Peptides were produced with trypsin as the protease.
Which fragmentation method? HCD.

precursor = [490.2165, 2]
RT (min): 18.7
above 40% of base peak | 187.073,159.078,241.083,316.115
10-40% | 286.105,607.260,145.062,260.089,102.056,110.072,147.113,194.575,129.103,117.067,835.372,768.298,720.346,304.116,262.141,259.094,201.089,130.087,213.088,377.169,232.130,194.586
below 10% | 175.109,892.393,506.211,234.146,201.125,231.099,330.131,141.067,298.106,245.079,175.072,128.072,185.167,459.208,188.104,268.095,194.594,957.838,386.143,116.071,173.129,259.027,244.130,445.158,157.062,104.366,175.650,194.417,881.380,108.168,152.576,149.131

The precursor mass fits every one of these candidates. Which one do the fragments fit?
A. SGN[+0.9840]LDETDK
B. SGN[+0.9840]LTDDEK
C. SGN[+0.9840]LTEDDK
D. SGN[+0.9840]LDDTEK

Answer: C

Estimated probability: 0.99
Peak annotations: y5 at 607.26 | b2 at 145.06 | b3 at 260.09 | immonium E at 102.06 | y1 at 147.11 | y1-H2O at 129.10 | a2 at 117.07 | y7 at 835.37 | y6 at 720.35 | y2 at 262.14 | y1-NH3 at 130.09 | y3 at 377.17 | y8 at 892.39 | y4 at 506.21 | int. N[+0.9840]LTE at 459.21 | y2-H2O at 244.13